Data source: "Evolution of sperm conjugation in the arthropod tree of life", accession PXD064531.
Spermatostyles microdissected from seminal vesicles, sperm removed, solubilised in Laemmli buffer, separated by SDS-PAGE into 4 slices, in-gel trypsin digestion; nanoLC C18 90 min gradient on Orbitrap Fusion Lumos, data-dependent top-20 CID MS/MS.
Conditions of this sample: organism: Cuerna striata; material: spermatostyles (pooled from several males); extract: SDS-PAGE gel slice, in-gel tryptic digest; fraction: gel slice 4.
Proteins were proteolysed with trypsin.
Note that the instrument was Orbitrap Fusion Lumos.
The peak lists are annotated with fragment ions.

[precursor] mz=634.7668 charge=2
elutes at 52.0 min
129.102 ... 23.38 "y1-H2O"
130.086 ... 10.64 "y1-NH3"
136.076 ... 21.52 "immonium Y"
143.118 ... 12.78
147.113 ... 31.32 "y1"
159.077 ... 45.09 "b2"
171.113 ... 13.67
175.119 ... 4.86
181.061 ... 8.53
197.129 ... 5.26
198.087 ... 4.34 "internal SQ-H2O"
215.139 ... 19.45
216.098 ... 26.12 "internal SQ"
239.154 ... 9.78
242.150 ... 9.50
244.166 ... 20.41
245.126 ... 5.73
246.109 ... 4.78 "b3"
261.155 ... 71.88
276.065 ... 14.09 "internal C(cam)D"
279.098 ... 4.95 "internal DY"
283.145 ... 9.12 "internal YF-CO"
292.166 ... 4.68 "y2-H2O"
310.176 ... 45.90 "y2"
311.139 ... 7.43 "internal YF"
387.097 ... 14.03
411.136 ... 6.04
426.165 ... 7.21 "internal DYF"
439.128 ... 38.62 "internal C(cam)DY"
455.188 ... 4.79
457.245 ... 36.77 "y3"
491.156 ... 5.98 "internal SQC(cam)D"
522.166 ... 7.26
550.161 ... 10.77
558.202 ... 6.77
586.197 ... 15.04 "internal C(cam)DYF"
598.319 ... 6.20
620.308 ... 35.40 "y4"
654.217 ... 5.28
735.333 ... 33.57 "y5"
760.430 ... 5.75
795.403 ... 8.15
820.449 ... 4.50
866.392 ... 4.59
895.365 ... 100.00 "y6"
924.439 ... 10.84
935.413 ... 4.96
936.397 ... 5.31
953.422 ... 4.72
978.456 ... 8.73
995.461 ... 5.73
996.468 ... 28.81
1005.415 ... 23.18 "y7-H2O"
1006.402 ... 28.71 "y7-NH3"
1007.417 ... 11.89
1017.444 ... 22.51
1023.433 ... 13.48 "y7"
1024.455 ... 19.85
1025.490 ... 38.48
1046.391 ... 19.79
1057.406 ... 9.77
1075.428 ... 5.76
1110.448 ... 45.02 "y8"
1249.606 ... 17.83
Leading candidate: SASQC(cam)DYFYK
Posterior probability: 99%
Also possible: -
Modifications: carbamidomethylation on C5 | Calculated mass: 1267.5179 Da | Error: +0.9 ppm | Share of listed intensity explained: 57% | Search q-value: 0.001 | Protein: Cytochrome c oxidase subunit (g.17823, A0A1B6GZV4) | Protein positions: 92-101 | Measured neutral mass: 1267.519 Da | Termini: one end was not made by the enzyme | Order not fixed by the main ion series: S1-A2